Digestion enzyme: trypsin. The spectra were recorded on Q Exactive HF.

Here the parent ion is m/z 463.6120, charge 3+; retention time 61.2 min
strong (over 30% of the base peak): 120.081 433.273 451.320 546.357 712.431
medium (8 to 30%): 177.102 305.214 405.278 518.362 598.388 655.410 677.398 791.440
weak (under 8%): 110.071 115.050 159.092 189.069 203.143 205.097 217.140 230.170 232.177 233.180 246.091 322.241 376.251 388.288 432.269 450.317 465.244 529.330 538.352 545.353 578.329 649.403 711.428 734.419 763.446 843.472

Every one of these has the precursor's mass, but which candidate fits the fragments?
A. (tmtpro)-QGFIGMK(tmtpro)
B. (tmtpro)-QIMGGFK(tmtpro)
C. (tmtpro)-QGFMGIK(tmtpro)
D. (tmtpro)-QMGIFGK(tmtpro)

Best fit: B
Matched b and y fragment ions: 2 for A, 10 for B, 2 for C and 4 for D.

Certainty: secure, 99%
What each peak is: 115.050 is int(GG), 120.081 is immonium F, 177.102 is int(GF-CO), 189.069 is int(MG), 205.097 is int(GF), 246.091 is int(MGG), 305.214 is whole tag, 405.278 is a1, 433.273 is b1, 451.320 is y1, 518.362 is a2, 529.330 is b2-NH3, 546.357 is b2, 598.388 is y2, 649.403 is a3, 655.410 is y3, 677.398 is b3, 712.431 is y4, 734.419 is b4, 763.446 is a5, 791.440 is b5, 843.472 is y5